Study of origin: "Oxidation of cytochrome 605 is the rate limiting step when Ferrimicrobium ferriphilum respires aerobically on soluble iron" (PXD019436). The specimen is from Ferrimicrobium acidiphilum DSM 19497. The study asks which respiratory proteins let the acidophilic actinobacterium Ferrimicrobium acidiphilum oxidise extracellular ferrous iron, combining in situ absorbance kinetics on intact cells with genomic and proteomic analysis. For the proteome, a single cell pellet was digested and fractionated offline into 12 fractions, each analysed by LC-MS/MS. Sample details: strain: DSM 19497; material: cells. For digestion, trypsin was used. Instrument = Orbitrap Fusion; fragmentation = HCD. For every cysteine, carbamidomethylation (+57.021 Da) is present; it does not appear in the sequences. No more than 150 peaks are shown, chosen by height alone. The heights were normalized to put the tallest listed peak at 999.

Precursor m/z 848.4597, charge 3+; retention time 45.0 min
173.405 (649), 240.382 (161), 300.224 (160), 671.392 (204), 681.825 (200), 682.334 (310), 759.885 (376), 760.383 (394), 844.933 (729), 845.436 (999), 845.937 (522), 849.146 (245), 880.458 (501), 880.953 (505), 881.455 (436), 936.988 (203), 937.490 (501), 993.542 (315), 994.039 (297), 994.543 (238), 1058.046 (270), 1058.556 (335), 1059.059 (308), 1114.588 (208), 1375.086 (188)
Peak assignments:
681.83 → y14^2
759.89 → y15^2
844.93 → y17^2
880.46 → y18^2
936.99 → y19^2
993.54 → y20^2
1058.05 → y21^2
1114.59 → y22^2
671.39 → b6
760.38 → y15^2 M+1
845.44 → y17^2 M+1
845.94 → y17^2 M+2
880.95 → y18^2 M+1
881.46 → y18^2 M+2
994.04 → y20^2 M+1
994.54 → y20^2 M+2
1058.56 → y21^2 M+1
1059.06 → y21^2 M+2
Sequence: TTLLEILAGLRPPTSGSVDSGTTTR [90%]
Molecular formula: C108H187N31O39 | Calculated monoisotopic mass: 2542.3602 Da | Precursor mass error: -1.2 ppm | Backbone bonds with an ion: 8 of 24 | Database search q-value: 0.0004 | Protein match: Putative ABC transporter ATP-binding protein YjjK (yjjK, A0A0D8FV61) | Position in protein: 316-340 | Protein's organism: Ferrimicrobium acidiphilum | Observed mass: 2542.357 Da | Order taken from the database: T1-L3, G9-L10, P12-R25